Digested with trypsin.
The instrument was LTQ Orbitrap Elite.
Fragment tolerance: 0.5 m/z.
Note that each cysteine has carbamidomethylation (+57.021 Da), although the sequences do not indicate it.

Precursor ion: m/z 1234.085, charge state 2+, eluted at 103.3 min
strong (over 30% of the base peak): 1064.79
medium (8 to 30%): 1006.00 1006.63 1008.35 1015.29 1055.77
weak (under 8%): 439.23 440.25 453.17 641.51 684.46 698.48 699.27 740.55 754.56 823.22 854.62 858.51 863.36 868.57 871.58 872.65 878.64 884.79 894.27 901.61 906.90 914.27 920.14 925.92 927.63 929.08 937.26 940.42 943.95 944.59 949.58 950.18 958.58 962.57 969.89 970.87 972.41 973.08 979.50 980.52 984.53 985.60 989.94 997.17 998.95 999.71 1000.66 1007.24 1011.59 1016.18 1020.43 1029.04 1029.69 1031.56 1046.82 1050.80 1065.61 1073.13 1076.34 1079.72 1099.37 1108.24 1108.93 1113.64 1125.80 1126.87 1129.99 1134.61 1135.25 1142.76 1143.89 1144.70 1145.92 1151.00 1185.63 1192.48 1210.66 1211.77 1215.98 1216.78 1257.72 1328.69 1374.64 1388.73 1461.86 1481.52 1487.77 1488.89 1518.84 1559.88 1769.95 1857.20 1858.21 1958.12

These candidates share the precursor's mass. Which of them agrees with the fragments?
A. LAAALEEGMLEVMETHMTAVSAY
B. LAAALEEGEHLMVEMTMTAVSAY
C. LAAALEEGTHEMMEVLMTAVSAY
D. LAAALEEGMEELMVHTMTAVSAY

Chosen: D (LAAALEEGMEELMVHTMTAVSAY). Matched b and y ion counts: 17 for A, 16 for B, 14 for C and 21 for D.

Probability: 0.99
Fragment ions: {"439.23": "y4", "698.48": "b7", "962.57": "y9-18", "980.52": "y9", "1015.29": "b19^2", "1055.77": "b20-18^2", "1064.79": "b20^2", "1079.72": "y10", "1144.70": "b11", "1210.66": "y11", "1211.77": "y11 isotope", "1257.72": "b12", "1388.73": "b13", "1487.77": "b14", "1488.89": "b14 isotope"}